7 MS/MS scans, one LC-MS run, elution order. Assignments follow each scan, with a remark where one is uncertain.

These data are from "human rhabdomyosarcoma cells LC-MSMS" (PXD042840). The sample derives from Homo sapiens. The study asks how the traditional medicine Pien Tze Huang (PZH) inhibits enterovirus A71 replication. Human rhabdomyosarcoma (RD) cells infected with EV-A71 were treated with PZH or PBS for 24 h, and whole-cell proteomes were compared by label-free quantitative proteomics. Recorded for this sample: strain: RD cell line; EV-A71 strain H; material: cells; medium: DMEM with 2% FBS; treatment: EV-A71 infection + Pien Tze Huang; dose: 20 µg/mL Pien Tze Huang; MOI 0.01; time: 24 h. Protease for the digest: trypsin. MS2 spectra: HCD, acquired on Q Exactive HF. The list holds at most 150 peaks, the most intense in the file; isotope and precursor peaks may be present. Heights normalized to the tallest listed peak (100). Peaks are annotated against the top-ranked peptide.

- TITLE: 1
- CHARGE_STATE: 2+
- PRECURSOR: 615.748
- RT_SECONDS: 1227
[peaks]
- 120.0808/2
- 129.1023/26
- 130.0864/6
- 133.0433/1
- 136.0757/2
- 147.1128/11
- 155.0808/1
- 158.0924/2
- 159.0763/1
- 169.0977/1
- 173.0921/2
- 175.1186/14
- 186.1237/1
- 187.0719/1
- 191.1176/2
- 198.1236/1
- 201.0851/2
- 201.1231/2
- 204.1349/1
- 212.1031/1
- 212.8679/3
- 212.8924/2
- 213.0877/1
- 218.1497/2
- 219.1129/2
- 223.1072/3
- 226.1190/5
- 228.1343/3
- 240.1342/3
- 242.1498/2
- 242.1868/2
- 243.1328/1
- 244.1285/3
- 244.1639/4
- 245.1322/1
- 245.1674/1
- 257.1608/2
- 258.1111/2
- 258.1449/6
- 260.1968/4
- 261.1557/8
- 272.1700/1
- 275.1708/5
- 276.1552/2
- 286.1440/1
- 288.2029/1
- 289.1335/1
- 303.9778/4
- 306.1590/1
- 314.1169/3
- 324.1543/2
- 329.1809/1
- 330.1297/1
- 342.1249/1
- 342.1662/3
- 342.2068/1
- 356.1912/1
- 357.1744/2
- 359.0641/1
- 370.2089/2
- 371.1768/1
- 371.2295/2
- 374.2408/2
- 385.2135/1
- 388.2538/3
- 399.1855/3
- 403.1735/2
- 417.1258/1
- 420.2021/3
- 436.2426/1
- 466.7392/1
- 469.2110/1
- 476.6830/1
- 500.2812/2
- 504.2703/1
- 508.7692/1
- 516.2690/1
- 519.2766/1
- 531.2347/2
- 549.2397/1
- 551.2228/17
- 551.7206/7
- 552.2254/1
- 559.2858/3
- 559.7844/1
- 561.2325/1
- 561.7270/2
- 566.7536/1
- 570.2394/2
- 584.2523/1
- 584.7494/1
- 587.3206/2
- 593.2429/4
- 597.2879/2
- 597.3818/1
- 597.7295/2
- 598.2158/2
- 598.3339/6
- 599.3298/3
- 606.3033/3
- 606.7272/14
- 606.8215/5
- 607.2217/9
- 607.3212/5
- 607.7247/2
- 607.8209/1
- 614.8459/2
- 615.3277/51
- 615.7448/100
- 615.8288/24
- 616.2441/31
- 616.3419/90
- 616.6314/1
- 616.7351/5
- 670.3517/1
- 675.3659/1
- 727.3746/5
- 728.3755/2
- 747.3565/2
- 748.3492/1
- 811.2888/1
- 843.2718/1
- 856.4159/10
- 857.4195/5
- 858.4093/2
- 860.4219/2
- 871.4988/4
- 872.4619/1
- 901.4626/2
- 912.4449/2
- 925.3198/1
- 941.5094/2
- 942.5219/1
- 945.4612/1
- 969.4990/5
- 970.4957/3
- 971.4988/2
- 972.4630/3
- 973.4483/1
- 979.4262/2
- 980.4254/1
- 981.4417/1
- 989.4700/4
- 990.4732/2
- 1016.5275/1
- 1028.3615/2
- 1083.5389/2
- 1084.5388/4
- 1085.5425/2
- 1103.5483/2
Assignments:
- Imm-C(cam), 133.04
- y1-NH3, 158.09
- a2, 159.08
- y1, 175.12
- b2, 187.07
- b3, 258.11
- y2-NH3, 289.13
- y2, 306.16
- y5-NH3(2+), 342.12
- y3-NH3, 403.17
- y3, 420.20
- y4-H2O, 531.23
- y4, 549.24
- y9(2+), 551.22
- y9(2+)+i, 551.72
- y9(2+)+2i, 552.23
- prec(2+), 615.74
- prec(2+)+i, 616.24
- b7, 811.29
- y6-NH3, 843.27
Match: EGALC(+57.02)EENMR with a sodium ion in place of a proton (+21.982 Da) (unlocalised), 40%

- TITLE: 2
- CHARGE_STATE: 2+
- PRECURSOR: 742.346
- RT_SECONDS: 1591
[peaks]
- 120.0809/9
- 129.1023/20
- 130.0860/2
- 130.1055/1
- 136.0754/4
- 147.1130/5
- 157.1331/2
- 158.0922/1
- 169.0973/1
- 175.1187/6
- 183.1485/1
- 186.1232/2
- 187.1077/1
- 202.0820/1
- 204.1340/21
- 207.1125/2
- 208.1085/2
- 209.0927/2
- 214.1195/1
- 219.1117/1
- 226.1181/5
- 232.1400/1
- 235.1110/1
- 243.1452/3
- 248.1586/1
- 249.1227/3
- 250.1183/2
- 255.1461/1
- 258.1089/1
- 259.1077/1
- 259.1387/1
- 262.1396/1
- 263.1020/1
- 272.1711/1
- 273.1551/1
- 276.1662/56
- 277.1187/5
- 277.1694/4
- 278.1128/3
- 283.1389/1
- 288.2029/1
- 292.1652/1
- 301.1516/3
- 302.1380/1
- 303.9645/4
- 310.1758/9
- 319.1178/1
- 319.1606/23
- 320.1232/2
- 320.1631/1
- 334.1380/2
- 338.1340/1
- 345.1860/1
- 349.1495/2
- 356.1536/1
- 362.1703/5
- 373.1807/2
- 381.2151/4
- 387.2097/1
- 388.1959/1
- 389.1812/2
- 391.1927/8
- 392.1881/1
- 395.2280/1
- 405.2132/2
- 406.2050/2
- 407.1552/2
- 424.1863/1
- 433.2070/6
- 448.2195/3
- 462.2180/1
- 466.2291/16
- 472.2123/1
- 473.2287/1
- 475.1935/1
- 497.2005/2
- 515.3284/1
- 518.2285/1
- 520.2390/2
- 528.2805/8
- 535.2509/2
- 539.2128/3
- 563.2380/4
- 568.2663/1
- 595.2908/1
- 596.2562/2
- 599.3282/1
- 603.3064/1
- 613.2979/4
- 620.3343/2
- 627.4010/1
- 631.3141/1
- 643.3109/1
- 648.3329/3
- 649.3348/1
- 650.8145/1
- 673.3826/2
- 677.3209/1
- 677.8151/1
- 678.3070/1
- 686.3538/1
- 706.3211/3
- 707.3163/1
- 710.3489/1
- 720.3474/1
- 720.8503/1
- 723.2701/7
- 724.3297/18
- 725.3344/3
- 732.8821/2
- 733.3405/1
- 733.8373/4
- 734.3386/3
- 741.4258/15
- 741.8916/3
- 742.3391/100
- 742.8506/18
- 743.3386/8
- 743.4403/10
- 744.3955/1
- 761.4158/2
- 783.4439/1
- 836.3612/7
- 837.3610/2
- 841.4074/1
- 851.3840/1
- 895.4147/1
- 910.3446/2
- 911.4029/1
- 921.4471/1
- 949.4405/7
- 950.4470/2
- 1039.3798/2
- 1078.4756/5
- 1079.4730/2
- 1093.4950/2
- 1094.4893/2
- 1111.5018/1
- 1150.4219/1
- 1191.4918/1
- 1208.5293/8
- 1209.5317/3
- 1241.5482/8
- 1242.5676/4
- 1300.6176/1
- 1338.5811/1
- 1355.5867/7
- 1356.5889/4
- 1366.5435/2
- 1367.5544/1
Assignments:
- Imm-Y, 136.08
- y1-NH3, 158.09
- y1, 175.12
- b2-NH3, 226.12
- b2, 243.15
- internal NY-CO, 250.12
- y2-NH3, 259.14
- y2, 276.17
- y2+i, 277.17
- internal NY, 278.11
- y3-H2O, 373.18
- b6(2+), 381.22
- b3-H2O, 388.20
- b3-NH3, 389.18
- y3, 391.19
- b3, 406.21
- internal NYE, 407.16
- b4-NH3, 518.23
- internal NYEL, 520.24
- b4, 535.25
- y5, 563.24
- b10-NH3(2+), 596.26
- a5, 620.33
- b5-NH3, 631.31
- b5, 648.33
- b5+i, 649.33
- y6, 723.27
- prec-H2O(2+), 733.34
- prec-NH3(2+), 733.84
- prec-NH3(2+)+i, 734.34
- prec(2+), 742.34
- b6-NH3, 744.40
- b6, 761.42
- y7, 836.36
- y7+i, 837.36
- b7, 921.45
- y8, 949.44
- y8+i, 950.45
- y9, 1078.48
- y9+i, 1079.47
- b9, 1093.50
- b9+i, 1094.49
- b10-NH3, 1191.49
- b10, 1208.53
- b10+i, 1209.53
- y10, 1241.55
- y11, 1355.59
- y11+i, 1356.59
Match: KNYELLC(+57.02)GDN(+0.98)TR, 99%
Theoretical neutral mass: 1482.6773 Da
Protein match: Serotransferrin (TF, Q29443)

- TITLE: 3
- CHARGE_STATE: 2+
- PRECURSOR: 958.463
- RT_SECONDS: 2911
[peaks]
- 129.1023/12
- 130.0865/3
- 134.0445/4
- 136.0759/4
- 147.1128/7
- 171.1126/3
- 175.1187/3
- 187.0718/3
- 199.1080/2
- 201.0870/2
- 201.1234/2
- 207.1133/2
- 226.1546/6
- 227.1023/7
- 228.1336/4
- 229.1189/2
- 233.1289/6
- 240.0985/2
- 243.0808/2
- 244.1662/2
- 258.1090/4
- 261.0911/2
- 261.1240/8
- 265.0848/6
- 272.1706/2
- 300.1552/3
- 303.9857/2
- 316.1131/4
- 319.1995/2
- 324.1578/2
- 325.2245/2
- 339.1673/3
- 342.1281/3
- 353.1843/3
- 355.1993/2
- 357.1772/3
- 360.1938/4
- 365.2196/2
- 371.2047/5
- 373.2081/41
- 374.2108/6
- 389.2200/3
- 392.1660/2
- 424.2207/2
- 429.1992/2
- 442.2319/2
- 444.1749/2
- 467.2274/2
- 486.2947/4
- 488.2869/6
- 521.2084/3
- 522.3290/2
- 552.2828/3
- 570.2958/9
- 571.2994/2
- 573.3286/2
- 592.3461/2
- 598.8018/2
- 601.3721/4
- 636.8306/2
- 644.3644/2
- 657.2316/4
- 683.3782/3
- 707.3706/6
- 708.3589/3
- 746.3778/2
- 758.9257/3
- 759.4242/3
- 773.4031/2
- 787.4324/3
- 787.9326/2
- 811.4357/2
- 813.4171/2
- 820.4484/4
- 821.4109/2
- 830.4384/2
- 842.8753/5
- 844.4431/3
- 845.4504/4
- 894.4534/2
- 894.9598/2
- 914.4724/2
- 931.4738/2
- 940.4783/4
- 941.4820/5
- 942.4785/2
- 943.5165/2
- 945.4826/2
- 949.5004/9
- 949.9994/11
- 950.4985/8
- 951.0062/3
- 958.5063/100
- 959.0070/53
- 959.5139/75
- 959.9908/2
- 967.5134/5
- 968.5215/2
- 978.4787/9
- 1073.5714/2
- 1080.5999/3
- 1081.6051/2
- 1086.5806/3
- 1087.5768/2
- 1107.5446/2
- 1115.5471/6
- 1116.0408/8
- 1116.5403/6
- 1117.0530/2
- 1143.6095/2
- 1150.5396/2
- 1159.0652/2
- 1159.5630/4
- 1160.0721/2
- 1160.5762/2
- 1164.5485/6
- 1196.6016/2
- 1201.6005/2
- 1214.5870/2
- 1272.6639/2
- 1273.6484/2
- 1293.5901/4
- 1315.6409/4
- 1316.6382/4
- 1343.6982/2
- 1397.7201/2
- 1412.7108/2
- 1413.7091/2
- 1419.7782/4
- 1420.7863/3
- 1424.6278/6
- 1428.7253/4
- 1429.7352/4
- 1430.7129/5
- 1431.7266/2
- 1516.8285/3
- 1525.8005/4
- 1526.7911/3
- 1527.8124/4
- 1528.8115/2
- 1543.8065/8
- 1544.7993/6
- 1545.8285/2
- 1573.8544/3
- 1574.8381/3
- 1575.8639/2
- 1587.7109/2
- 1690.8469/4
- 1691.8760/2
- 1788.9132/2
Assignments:
- y1, 134.04
- y2, 265.08
- b3-H2O, 353.18
- b4-H2O, 424.22
- b4, 442.23
- b5-H2O, 552.28
- b5, 570.30
- b5+i, 571.30
- b6, 683.38
- b7, 811.44
- b8, 940.48
- b10, 1196.60
Match: ELQAQLQEQQVQVEMD, 85%
Theoretical neutral mass: 1914.8993 Da
Protein match: Desmin (DES, P17661)

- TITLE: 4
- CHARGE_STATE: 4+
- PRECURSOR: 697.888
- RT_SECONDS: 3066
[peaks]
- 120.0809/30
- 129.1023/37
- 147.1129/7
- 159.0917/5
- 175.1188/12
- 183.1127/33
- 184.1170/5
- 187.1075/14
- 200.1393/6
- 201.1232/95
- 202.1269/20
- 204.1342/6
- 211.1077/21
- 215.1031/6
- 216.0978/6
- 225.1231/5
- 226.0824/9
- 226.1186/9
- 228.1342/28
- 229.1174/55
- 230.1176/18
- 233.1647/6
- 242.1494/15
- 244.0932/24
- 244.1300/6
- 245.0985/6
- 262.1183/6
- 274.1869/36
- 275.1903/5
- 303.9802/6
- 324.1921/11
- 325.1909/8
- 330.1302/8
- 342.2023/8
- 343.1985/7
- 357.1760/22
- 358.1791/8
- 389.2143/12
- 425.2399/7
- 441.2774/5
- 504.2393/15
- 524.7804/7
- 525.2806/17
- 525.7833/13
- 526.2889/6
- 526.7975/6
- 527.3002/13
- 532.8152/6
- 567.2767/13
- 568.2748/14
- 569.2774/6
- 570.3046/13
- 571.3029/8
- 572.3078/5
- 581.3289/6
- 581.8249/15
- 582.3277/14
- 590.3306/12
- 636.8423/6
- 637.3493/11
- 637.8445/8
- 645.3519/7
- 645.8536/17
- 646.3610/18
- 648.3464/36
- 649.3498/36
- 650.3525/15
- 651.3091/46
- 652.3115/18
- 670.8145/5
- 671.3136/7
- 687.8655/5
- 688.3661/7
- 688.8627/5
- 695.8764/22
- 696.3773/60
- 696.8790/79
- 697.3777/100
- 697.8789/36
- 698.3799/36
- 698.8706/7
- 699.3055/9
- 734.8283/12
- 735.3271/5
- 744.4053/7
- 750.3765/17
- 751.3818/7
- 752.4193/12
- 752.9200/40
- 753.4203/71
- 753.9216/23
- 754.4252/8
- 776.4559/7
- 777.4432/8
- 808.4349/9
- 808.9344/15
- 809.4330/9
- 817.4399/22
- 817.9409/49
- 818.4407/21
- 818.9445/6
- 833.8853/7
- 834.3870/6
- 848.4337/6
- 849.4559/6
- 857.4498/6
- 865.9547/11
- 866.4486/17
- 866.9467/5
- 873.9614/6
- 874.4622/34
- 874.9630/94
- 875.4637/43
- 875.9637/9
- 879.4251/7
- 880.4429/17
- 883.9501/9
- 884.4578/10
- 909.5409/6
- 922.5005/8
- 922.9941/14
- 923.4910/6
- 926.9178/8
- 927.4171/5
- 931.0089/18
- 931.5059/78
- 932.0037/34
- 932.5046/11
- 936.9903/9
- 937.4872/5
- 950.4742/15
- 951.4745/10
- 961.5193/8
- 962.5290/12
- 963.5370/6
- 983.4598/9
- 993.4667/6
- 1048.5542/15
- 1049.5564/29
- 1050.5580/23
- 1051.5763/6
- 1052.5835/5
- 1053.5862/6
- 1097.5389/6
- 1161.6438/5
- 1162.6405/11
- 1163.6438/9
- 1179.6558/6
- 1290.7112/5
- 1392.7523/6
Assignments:
- Imm-F, 120.08
- y1-H2O, 129.10
- y1, 147.11
- y2-H2O, 200.14
- y2-NH3, 201.12
- y2-NH3+i, 202.13
- b2-H2O, 226.12
- b2, 244.13
- internal IEV-H2O, 324.19
- internal IEV, 342.20
- internal KDV, 343.20
- y15(2+), 848.43
- y16(2+), 883.95
- y16(2+)+i, 884.46
- b8, 909.54
Match: DKPLKDVIIADC(+47.98)GKIEVEKPFAIAK, 30%

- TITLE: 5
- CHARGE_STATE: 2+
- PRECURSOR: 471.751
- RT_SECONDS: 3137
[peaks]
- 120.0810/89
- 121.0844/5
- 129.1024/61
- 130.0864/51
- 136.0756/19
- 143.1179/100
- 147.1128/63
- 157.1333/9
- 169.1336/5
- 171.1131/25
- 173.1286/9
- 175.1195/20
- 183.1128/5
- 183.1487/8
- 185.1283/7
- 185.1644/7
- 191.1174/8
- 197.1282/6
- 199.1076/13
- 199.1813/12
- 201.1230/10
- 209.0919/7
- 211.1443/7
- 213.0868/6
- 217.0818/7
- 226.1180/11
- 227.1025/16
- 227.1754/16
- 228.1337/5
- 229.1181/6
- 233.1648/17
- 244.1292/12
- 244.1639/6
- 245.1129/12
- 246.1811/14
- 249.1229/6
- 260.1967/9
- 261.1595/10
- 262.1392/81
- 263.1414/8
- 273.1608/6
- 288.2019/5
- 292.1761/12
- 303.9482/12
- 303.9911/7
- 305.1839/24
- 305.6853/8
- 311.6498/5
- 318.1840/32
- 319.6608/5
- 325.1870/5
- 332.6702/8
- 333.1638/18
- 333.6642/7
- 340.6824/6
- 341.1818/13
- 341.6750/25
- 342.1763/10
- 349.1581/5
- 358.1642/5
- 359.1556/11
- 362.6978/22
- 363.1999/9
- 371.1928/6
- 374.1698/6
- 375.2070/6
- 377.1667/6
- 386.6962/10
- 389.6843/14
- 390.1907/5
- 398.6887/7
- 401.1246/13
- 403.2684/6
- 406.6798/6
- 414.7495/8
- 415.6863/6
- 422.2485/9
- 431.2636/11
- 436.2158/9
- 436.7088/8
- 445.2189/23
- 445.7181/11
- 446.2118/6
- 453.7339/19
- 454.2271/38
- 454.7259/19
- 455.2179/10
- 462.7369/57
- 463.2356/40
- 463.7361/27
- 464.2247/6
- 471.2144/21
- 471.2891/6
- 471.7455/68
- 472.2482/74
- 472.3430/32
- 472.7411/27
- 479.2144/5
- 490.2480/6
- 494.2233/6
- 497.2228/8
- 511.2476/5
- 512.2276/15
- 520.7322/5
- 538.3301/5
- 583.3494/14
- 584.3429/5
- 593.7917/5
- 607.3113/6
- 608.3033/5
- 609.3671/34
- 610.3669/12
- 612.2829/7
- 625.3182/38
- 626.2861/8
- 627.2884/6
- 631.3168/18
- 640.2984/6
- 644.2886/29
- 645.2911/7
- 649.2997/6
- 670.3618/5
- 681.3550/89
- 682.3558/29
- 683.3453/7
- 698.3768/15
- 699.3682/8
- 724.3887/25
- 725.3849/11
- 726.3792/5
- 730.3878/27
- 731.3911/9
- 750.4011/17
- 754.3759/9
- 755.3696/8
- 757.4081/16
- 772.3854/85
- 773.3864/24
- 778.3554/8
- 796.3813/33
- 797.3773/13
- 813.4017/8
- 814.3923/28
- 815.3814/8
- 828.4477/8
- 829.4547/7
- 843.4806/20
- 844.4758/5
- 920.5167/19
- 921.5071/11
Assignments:
- Imm-F, 120.08
- Imm-F+i, 121.08
- y1-H2O, 129.10
- y1-NH3, 130.09
- a2, 143.12
- y1, 147.11
- b2, 171.11
- internal II-CO, 199.18
- internal II, 227.18
- internal LF-CO, 233.16
- y2-H2O, 244.13
- y2-NH3, 245.11
- internal LF, 261.16
- y2, 262.14
- y2+i, 263.14
- b3, 318.18
- y6(2+), 386.70
- a4, 403.27
- b4, 431.26
- prec-H2O(2+), 462.74
- prec-H2O(2+)+i, 463.24
- prec-H2O(2+)+2i, 463.74
- prec(2+), 471.75
- prec(2+)+i, 472.25
- internal IID(+21.98)D, 479.21
- y4-H2O, 494.22
- y4, 512.23
- y5-H2O, 607.31
- y5, 625.32
- b6, 681.36
- b6+i, 682.36
- y6-H2O, 754.38
- y6-NH3, 755.37
- y6, 772.39
- y6+i, 773.39
- b7, 796.38
- b7+i, 797.38
Match: GLFIIDDK with a sodium ion in place of a proton (+21.982 Da); the site is not settled, 90%

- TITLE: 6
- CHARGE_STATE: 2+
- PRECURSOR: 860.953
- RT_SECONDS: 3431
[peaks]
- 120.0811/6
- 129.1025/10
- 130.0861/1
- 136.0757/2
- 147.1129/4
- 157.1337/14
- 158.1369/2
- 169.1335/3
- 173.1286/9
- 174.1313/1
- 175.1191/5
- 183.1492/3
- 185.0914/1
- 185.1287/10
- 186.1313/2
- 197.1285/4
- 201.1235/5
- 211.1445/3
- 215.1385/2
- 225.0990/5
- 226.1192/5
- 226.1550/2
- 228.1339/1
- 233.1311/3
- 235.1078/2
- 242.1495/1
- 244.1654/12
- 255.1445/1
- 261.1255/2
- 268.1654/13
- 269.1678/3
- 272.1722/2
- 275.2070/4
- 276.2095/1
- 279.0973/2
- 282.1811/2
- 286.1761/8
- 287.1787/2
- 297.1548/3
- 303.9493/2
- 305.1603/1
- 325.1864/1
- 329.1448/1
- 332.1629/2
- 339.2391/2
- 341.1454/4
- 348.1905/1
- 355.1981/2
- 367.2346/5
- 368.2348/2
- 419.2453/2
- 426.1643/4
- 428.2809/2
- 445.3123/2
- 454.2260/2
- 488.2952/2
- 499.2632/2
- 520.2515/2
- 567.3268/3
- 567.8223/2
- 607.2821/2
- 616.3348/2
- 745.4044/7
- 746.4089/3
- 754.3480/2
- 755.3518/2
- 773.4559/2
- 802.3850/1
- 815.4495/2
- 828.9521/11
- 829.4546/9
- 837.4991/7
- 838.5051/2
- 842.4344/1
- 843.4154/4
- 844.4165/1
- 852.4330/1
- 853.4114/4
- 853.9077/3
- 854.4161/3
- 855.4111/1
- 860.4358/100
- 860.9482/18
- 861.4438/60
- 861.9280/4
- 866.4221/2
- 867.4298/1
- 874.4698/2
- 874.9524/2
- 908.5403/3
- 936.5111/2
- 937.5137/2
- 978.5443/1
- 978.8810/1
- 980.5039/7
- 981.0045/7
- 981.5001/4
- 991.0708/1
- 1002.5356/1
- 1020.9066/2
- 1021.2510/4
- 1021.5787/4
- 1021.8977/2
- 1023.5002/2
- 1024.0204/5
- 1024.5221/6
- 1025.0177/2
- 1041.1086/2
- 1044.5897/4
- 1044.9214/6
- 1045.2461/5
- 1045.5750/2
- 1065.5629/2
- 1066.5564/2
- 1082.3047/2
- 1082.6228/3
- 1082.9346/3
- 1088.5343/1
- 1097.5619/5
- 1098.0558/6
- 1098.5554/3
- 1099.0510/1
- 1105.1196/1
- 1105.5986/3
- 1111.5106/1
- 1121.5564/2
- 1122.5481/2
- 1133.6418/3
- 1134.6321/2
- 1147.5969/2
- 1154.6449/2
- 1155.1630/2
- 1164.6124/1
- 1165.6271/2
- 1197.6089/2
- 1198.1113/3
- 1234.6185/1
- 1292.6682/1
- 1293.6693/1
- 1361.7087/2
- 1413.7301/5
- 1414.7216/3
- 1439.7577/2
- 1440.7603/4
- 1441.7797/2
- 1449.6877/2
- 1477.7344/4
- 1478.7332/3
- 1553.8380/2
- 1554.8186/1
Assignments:
- y1-H2O, 129.10
- y1-NH3, 130.09
- y1, 147.11
- b2-CH4SO, 197.13
- y2-H2O, 226.16
- a2, 233.13
- y2, 244.17
- b2, 261.13
- b3-CH4SO, 268.17
- b3-CH4SO+i, 269.17
- b4-CH4SO, 325.19
- b3, 332.16
- y3-H2O, 355.20
- y8-H2O(2+), 419.25
- prec-CH4SO(2+), 828.95
- prec-CH4SO(2+)+i, 829.45
- y8-H2O, 837.50
- y8-H2O+i, 838.51
- prec(2+), 860.95
- b8, 866.42
- b8+i, 867.43
- y10, 1105.60
- b14-CH4SO, 1413.73
- b14-CH4SO+i, 1414.72
- b14, 1477.73
- b14+i, 1478.73
Match: M(+15.99)IAGQVLDINLAAEPK + a sodium ion in place of a proton (+21.982 Da) (site open), 35%

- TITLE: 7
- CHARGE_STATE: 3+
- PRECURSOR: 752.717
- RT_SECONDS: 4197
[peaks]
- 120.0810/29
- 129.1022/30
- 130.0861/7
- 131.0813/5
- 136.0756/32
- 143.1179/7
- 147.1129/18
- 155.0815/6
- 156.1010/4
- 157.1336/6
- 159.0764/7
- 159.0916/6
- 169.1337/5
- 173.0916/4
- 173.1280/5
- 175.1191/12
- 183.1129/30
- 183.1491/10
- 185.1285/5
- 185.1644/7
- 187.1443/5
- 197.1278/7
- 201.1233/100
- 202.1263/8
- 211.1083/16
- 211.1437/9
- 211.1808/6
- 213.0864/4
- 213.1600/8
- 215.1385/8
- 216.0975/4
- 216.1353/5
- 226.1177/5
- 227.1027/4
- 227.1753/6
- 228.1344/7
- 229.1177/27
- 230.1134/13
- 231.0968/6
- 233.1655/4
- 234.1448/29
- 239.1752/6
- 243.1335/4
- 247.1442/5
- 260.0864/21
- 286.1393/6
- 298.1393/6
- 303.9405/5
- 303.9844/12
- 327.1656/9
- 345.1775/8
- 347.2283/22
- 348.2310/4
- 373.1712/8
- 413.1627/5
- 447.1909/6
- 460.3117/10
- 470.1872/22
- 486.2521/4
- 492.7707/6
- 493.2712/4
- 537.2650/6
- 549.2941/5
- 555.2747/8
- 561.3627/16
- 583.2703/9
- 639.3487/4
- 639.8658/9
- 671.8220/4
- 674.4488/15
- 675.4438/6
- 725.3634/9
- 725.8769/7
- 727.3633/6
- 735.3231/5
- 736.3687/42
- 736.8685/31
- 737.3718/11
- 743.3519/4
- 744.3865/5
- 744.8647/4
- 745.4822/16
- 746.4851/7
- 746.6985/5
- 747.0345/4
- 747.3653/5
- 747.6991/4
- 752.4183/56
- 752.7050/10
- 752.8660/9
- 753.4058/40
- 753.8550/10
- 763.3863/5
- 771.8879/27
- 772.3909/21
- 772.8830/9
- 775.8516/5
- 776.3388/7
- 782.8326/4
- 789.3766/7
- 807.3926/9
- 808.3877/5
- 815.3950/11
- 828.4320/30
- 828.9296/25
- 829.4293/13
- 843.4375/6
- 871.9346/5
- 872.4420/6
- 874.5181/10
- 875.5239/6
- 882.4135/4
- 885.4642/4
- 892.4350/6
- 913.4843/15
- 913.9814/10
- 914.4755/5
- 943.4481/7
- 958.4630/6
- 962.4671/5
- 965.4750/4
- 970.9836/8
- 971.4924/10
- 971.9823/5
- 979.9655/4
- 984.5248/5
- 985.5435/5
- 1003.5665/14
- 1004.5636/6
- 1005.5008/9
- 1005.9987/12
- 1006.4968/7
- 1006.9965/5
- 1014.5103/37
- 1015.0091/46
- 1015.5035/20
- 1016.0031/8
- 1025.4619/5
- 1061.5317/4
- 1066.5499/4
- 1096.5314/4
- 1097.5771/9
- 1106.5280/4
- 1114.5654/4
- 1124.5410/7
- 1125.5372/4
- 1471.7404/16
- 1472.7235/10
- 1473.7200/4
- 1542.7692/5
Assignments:
- y1-H2O, 129.10
- y1-NH3, 130.09
- Imm-Y, 136.08
- y1, 147.11
- internal PG, 155.08
- internal IA-CO, 157.13
- internal IA, 185.13
- internal LT-CO, 187.14
- internal LT-H2O, 197.13
- a2, 201.12
- a2+i, 202.13
- b2-H2O, 211.11
- internal LT, 215.14
- y2-H2O, 216.14
- internal APG, 226.12
- internal II, 227.18
- b2, 229.12
- y2, 234.14
- internal SDG, 260.09
- internal DGI, 286.14
- b3-H2O, 298.14
- y3, 347.23
- y3+i, 348.23
- internal SDGI, 373.17
- b4-H2O, 413.16
- y4, 460.31
- b5-H2O, 470.19
- y5, 561.36
- b6-H2O, 583.27
- y6, 674.45
- y13-H2O(2+), 727.36
- y13(2+), 736.37
- y13(2+)+i, 736.87
- y13(2+)+2i, 737.37
- y7, 745.48
- y7+i, 746.49
- prec-H2O(3+), 746.70
- prec-H2O(3+)+i, 747.03
- prec-H2O(3+)+2i, 747.37
- prec-H2O(3+)+3i, 747.70
- y14(2+), 771.89
- y14(2+)+i, 772.39
- y15(2+), 828.43
- y15(2+)+i, 828.93
- y15(2+)+2i, 829.43
- y8, 874.52
- y8+i, 875.52
- y17(2+), 913.48
- y17(2+)+i, 913.98
- y17(2+)+2i, 914.48
- y18(2+), 970.98
- y18(2+)+i, 971.49
- y9-H2O, 985.54
- y9, 1003.57
- y9+i, 1004.56
- y19-H2O(2+), 1005.50
- y19-H2O(2+)+i, 1006.00
- y19-H2O(2+)+2i, 1006.50
- y19-H2O(2+)+3i, 1007.00
- y19(2+), 1014.51
- y19(2+)+i, 1015.01
- y19(2+)+2i, 1015.50
- y19(2+)+3i, 1016.00
- y13, 1471.74
- y14, 1542.77
Match: EVSDGIIAPGYEEEALTILSK + a sodium ion in place of a proton (+21.982 Da) (site open), 90%
Protein match: Bifunctional purine biosynthesis protein ATIC (ATIC, P31939)